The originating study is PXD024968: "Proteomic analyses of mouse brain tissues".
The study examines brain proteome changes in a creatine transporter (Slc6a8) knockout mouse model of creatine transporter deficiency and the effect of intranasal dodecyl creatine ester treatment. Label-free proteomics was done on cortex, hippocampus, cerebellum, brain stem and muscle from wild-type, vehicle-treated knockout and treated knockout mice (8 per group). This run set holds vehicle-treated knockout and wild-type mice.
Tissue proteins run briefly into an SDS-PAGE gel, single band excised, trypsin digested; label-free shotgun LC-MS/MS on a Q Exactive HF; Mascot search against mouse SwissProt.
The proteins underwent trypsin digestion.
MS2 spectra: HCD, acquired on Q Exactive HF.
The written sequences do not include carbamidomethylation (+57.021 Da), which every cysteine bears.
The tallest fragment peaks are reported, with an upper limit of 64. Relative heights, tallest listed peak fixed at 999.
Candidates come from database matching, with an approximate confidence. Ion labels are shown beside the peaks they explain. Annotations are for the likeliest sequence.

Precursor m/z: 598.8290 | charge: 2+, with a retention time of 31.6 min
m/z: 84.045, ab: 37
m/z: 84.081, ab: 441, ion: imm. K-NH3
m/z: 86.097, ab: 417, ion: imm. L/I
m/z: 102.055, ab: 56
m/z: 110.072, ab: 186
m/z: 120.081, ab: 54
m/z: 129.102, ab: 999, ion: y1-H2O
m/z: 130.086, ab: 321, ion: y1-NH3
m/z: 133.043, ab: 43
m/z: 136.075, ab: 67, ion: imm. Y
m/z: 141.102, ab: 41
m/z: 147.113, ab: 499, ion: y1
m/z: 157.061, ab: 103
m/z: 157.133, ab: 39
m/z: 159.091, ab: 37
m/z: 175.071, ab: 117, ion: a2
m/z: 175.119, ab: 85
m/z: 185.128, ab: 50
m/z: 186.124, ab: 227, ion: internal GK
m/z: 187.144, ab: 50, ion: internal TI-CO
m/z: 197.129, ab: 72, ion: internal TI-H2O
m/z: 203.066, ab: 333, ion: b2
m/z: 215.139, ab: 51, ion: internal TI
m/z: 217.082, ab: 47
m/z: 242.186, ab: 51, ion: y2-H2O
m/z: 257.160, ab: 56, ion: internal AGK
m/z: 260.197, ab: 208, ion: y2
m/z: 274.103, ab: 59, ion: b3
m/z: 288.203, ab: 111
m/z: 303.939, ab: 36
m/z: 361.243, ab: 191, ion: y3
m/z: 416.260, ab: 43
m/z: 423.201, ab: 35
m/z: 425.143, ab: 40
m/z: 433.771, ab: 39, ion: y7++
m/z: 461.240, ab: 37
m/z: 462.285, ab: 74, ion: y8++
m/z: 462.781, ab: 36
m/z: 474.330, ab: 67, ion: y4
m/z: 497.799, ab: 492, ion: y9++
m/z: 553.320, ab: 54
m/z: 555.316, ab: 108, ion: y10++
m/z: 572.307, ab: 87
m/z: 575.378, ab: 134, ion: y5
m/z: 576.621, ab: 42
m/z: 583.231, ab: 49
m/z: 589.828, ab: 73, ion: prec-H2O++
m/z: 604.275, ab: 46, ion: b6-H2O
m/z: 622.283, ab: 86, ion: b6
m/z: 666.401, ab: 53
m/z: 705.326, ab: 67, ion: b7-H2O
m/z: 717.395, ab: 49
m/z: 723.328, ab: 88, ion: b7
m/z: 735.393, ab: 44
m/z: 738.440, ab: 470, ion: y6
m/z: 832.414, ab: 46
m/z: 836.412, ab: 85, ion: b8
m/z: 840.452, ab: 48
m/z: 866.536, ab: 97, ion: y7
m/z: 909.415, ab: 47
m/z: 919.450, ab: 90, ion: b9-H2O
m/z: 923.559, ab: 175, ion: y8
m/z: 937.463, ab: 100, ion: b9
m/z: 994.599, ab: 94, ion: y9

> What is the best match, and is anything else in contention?
SDAGKYTITLK [99%]

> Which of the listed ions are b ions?
b2, b3, b6, b7, b8 and b9.

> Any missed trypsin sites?
n = 1; after K5.